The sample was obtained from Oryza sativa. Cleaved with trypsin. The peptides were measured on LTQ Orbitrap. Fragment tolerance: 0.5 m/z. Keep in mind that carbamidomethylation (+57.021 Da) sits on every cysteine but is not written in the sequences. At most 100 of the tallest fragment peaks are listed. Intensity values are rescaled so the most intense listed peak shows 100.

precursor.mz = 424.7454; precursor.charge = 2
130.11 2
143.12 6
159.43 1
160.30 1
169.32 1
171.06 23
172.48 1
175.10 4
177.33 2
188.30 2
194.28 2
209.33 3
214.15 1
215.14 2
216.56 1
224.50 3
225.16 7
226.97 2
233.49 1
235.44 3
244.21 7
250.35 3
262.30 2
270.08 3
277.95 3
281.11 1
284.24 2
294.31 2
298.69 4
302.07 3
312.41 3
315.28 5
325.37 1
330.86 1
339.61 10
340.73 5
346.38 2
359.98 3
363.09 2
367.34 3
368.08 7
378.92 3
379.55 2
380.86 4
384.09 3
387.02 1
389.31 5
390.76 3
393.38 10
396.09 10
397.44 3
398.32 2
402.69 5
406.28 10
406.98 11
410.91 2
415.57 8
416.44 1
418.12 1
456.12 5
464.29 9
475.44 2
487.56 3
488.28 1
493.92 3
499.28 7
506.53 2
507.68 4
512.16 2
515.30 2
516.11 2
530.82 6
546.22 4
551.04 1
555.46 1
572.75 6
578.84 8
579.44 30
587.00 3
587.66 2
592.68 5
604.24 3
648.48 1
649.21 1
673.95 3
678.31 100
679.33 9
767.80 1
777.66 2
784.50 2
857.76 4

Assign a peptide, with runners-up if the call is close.
AVVDAFAR
Assignment confidence: 0.98
Runners-up: none

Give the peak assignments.
678.31 y6+, 579.44 y5+, 171.06 b2+, 339.61 y6++, 393.38 y3+, 464.29 y4+, 679.33 y6+ 13C, 143.12 a2+, 456.12 b5+, 175.10 y1+, 270.08 b3+

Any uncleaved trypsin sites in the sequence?
It has none.